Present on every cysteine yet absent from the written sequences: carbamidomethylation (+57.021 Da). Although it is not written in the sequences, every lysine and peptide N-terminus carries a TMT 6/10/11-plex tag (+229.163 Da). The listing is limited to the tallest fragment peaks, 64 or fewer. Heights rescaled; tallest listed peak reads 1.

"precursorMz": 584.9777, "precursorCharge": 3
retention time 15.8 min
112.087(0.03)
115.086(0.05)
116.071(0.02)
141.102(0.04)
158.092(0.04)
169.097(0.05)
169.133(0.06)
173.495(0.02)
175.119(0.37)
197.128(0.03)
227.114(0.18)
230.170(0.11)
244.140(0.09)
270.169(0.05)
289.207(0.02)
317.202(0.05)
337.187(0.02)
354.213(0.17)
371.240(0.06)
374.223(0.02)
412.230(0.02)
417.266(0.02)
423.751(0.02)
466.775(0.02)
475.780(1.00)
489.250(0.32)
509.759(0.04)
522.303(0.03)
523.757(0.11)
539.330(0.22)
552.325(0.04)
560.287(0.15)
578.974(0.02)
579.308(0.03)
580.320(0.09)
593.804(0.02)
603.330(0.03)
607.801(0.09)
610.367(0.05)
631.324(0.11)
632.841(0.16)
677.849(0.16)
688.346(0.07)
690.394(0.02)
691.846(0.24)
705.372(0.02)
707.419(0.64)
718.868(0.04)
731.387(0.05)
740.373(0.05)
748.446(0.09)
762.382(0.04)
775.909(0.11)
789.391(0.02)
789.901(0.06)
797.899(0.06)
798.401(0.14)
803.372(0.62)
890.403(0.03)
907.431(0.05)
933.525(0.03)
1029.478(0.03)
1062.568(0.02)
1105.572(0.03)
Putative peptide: SGDAAGDSRPAPAPVR
Match probability: 0.99
PTMs: only the fixed ones | Calculated monoisotopic mass: 1751.9117 Da | Share of listed intensity explained: 81% | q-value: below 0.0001 | Order taken from the database: P12-A13
Ion assignments: {"112.087": "Imm-R-17", "141.102": "internal PA-28", "158.092": "y1-17", "169.097": "internal PA", "169.133": "internal PV-28", "175.119": "y1", "197.128": "internal PV", "230.170": "whole tag", "244.140": "internal SR", "270.169": "y5(2+)", "289.207": "a1", "317.202": "b1", "337.187": "internal PAPA", "354.213": "y7(2+)", "371.240": "y3", "374.223": "b2", "412.230": "internal SRPA", "423.751": "y8-17(2+)", "466.775": "y9-18(2+)", "475.780": "y9(2+)", "489.250": "b3", "522.303": "y5-17", "523.757": "b9(2+)", "539.330": "y5", "560.287": "b4", "578.974": "prec-18(3+)", "579.308": "prec-17(3+)", "603.330": "a5", "607.801": "b11(2+)", "610.367": "y6", "631.324": "b5", "632.841": "y13(2+)", "688.346": "b6", "690.394": "y7-17", "691.846": "b13(2+)", "707.419": "y7", "718.868": "y15(2+)", "740.373": "b14(2+)", "789.901": "b15(2+)", "803.372": "b7", "890.403": "b8", "933.525": "y9-17", "1029.478": "b9-17", "1105.572": "y11-17"}

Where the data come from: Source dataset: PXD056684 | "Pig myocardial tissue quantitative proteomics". Sample organism: Sus scrofa domesticus. The enzyme used for digestion was trypsin. Fragmentation: HCD; instrument: Orbitrap Fusion.